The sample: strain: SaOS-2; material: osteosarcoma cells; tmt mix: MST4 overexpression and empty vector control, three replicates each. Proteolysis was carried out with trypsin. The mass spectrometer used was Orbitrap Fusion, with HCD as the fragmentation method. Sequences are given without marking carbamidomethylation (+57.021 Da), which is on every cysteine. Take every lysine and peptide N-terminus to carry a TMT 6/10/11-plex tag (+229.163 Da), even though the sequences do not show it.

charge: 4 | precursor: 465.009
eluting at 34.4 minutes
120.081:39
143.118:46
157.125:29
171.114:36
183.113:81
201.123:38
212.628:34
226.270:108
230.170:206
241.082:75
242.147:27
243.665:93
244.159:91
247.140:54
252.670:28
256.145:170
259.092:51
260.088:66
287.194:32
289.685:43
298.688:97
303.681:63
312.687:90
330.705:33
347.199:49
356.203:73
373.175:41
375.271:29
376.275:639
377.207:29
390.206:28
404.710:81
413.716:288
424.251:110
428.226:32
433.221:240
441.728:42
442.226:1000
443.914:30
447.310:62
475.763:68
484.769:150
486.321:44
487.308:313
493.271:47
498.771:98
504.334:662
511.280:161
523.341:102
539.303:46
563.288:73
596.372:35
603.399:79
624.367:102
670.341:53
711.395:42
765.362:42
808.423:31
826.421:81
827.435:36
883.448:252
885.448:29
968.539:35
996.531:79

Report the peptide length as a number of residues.
Residue count: 13.

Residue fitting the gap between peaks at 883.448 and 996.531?
The interval measures 113.083 and matches leucine or isoleucine (L/I), residue mass 113.084.

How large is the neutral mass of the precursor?
A neutral mass of 1856.007 Da follows from (m/z − 1.00728) × 4.

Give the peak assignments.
[(376.275, "y1 +K"), (504.334, "y2 +Q"), (252.670, "y2++"), (603.399, "y3 +V"), (287.194, "b1 +G"), (424.251, "b2 +H"), (212.628, "b2++"), (511.280, "b3 +S"), (256.145, "b3++"), (624.367, "b4 +L"), (312.687, "b4++"), (711.395, "b5 +S"), (356.203, "b5++"), (826.421, "b6 +D"), (413.716, "b6++"), (883.448, "b7 +G"), (442.226, "b7++"), (996.531, "b8 +L"), (498.771, "b8++"), (563.288, "b9++ +E"), (486.321, "y2-H2O"), (487.308, "y2-NH3"), (244.159, "y2-NH3++"), (493.271, "b3-H2O"), (247.140, "b3-H2O++"), (303.681, "b4-H2O++"), (347.199, "b5-H2O++"), (808.423, "b6-H2O"), (404.710, "b6-H2O++"), (433.221, "b7-H2O++"), (596.372, "a4"), (968.539, "a8"), (143.118, "internal GL-CO"), (171.114, "internal GL"), (183.113, "internal SL-H2O"), (201.123, "internal SL"), (241.082, "internal EE-H2O"), (259.092, "internal EE"), (260.088, "internal SDG"), (230.170, "cleaved tag")]

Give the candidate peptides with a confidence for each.
#1 GHSLSDGLEEVQK (confident)

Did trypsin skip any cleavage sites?
There are none.

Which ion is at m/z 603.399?
The peak at m/z 603.399 is the ion y3, which here means the last 3 residues (VQK), charge 1+.

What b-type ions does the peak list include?
b1, b2, b3, b4, b5, b6, b7, b8 and b9.

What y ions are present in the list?
y1, y2 and y3.